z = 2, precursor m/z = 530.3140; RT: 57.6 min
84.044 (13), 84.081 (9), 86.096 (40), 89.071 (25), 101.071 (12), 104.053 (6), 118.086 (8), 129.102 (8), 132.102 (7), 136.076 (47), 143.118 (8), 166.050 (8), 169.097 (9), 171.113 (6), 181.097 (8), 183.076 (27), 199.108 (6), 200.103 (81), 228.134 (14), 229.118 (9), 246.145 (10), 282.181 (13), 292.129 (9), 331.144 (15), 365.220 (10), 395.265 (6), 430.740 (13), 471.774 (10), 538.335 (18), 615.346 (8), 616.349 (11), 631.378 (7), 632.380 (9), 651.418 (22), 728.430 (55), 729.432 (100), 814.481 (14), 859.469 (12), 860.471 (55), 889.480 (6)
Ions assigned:
84.044,imm Q-17
84.081,imm K-17
86.096,imm L/I
101.071,imm Q
118.086,y1
136.076,imm Y
228.134,y2-18
229.118,y2-17
246.145,y2
282.181,internal PAI
395.265,internal PAIL
471.774,b8^2
538.335,b5
651.418,b6
814.481,b7
Top hit: KQPAILYQV, 99%
PTMs: none
Mass error: +1.0 ppm
Intensity explained: 33%
Bonds covered: 4 of 8
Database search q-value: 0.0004
Protein match: Serine/threonine-protein kinase WNK3 (WNK3, Q9BYP7)
Protein positions: 955-963
Stretches of unproven order: K1-I5

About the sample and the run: The biological material was derived from Homo sapiens. Recorded for this sample: run type: fraction series; strain: SK-N-MC expressing HLA-A*02:01; material: cells; health: Ewing sarcoma; treatment: interferon gamma; dose: 100 IU/mL; time: 24 h; extract: HLA class I peptides (bb7.2 immunoprecipitation); fraction: 10. The peptides were not produced by a protease digestion step. Spectra from Orbitrap Fusion, fragmentation method HCD.